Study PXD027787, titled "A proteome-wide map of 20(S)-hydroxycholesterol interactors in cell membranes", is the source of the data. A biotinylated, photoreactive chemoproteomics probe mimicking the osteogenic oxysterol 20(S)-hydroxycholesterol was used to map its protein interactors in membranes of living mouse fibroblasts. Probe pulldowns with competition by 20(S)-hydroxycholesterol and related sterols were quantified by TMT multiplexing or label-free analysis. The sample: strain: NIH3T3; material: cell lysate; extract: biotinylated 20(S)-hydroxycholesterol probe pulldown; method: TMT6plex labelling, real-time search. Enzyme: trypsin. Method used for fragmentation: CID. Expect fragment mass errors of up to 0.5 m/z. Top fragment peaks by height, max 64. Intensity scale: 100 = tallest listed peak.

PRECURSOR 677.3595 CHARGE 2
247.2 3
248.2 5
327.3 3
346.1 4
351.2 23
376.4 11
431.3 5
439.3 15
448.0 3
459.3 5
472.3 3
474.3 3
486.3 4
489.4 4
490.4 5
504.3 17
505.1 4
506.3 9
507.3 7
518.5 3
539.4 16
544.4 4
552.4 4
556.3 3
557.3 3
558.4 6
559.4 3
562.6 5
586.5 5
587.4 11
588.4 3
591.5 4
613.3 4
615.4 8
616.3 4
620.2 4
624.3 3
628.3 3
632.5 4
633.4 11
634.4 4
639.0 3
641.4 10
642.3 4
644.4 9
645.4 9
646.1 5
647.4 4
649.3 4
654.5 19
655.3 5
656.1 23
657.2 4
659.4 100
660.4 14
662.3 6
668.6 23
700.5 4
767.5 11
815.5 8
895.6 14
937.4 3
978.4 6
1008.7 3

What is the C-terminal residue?
Residue: lysine (K).

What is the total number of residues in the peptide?
It has 9 residues.

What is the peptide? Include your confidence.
{"TEDIQLDYK[+229.1629]": "near certain, 99%"}

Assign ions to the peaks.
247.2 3 ?
248.2 5 ?
327.3 3 ?
346.1 4 b_3
351.2 23 ?
376.4 11 y_1
431.3 5 a_4
439.3 15 y_5-H2O(2+)
448.0 3 ?
459.3 5 b_4
472.3 3 ?
474.3 3 ?
486.3 4 ?
489.4 4 ?
490.4 5 ?
504.3 17 ?
505.1 4 ?
506.3 9 ?
507.3 7 ?
518.5 3 ?
539.4 16 y_2
544.4 4 ?
552.4 4 ?
556.3 3 ?
557.3 3 ?
558.4 6 ?
559.4 3 ?
562.6 5 ?
586.5 5 ?
587.4 11 b_5
588.4 3 b_5 13C
591.5 4 ?
613.3 4 ?
615.4 8 ?
616.3 4 ?
620.2 4 ?
624.3 3 ?
628.3 3 ?
632.5 4 ?
633.4 11 ?
634.4 4 ?
639.0 3 ?
641.4 10 ?
642.3 4 ?
644.4 9 ?
645.4 9 ?
646.1 5 ?
647.4 4 ?
649.3 4 ?
654.5 19 y_3
655.3 5 y_3 13C
656.1 23 ?
657.2 4 ?
659.4 100 ?
660.4 14 ?
662.3 6 ?
668.6 23 precursor-H2O(2+)
700.5 4 b_6
767.5 11 y_4
815.5 8 b_7
895.6 14 y_5
937.4 3 ?
978.4 6 b_8
1008.7 3 y_6

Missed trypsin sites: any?
It has none.

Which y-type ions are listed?
y1, y2, y3, y4, y5 and y6.

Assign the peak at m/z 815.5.
m/z 815.5 represents b_7, namely the first 7 residues (TEDIQLD), charge 1+.

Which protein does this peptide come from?
Matrix remodeling-associated protein 8 (Mxra8, Q9DBV4), residues 402 to 410.